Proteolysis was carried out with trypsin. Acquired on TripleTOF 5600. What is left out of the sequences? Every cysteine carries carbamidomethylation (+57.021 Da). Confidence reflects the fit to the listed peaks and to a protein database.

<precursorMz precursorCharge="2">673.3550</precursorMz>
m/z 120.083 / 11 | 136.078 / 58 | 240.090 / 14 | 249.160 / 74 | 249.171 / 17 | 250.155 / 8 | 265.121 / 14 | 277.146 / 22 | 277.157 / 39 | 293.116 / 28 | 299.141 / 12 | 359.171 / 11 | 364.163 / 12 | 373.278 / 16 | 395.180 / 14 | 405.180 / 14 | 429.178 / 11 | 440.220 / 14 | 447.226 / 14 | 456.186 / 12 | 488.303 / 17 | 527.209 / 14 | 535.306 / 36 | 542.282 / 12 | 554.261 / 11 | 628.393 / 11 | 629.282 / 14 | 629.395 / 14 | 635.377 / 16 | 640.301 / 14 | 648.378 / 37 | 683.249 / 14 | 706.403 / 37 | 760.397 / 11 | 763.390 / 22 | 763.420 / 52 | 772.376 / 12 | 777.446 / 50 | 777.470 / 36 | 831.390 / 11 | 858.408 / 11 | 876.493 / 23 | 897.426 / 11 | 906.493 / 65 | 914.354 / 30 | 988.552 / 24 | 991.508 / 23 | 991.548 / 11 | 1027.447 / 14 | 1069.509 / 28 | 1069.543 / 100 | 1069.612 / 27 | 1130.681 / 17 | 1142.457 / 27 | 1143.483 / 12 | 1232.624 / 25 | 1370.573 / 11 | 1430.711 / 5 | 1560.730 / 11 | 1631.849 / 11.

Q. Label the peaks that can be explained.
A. y9 1069.543, a2 249.160, y8 906.493, immonium Y 136.078, y7 777.446, b2 277.157, y6 706.403, internal-YE 293.116, y10 1232.624, y4 488.303, y3 373.278, y5 635.377, internal-AAFD 405.180, internal-AFDL 447.226, b5 640.301, b3 440.220, b7 858.408, immonium F 120.083

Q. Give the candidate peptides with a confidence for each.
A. LYYEAAFDLIK
Estimated confidence: 99%

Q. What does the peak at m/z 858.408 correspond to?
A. m/z 858.408 represents b7, namely the first 7 residues (LYYEAAF), charge 1+.

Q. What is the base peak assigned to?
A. m/z: 1069.543 | Ion: y9 | Description: the last 9 residues (YEAAFDLIK), charge 1+